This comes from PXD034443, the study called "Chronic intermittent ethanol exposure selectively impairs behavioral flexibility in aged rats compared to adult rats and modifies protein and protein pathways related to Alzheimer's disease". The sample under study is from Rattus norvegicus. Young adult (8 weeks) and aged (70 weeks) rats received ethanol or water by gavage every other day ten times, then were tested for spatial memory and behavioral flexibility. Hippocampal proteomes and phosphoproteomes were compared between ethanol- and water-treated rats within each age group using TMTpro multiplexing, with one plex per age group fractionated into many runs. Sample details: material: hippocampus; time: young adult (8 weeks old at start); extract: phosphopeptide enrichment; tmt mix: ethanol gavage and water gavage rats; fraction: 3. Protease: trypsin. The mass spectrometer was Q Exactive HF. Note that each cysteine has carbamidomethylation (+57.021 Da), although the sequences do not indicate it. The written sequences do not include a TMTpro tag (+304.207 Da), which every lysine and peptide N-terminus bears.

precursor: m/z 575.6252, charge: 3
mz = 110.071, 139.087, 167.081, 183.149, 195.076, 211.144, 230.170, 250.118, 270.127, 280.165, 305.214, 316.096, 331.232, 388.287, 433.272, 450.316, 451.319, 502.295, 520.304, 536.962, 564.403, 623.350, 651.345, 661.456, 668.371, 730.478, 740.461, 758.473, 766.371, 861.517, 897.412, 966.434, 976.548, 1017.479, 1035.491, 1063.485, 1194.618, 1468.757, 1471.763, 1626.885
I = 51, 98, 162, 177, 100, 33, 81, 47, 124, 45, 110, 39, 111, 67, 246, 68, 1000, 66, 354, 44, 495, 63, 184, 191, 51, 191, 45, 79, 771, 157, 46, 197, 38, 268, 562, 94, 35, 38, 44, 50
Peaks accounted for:
y(1): 451.319
y(2): 564.403
y(3): 661.456
y(3)^2: 331.232
b(1): 433.272
b(2): 520.304
b(3): 651.345
b(4): 766.371
b(5): 897.412
y(4)-98: 730.478
y(5)-98: 861.517
y(6)-98: 976.548
y(8)-98: 1194.618
b(2)-18: 502.295
b(6)-98: 966.434
b(7)-98: 1063.485
a(3): 623.350
PI-28 internal: 183.149
PI internal: 211.144
intact tag: 305.214
Proposed peptides:
1. QSMDMS(ph)PIK, 0.99
PTMs: phosphorylation on S6
Matched intensity: 69%
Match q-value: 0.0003
Protein: ATP-dependent RNA helicase DHX8 (Dhx8, A0A0G2K283)
Taxon: Rattus norvegicus
Measured neutral mass: 1723.854 Da
Order not shown by the fragments: none